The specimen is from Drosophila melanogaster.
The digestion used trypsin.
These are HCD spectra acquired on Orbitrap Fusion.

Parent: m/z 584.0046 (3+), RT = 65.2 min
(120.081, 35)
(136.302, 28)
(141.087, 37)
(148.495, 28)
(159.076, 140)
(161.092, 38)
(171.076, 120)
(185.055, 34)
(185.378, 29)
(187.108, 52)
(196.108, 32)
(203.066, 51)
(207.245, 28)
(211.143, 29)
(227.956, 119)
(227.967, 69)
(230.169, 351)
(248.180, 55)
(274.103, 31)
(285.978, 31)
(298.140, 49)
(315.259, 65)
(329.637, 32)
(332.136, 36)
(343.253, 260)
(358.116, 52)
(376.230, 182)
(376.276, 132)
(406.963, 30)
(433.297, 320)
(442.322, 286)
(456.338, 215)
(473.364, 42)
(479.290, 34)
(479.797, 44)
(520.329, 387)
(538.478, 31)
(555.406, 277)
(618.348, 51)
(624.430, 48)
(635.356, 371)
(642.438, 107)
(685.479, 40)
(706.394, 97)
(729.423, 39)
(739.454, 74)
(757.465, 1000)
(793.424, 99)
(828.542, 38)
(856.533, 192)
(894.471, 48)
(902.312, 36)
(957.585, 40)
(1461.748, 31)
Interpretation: (tmt)-LVLSDVTSADSGK(tmt) - 99%
Calculated monoisotopic mass: 1748.9926 Da | Error: -0.3 ppm | Share of listed intensity explained: 73% | Backbone bonds with an ion: 12 of 12 | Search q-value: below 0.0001 | Precursor neutral mass: 1748.992 Da
Peak assignments: int. SA at 159.076; int. SD-18 at 185.055; int. SD at 203.066; whole tag at 230.169; int. SAD at 274.103; a1 at 315.259; b1 at 343.253; y1 at 376.276; y2 at 433.297; b2 at 442.322; y3 at 520.329; b3 at 555.406; b4-18 at 624.430; y4 at 635.356; b4 at 642.438; y5 at 706.394; b5-18 at 739.454; b5 at 757.465; y6 at 793.424; a6 at 828.542; b6 at 856.533; y7 at 894.471; b7 at 957.585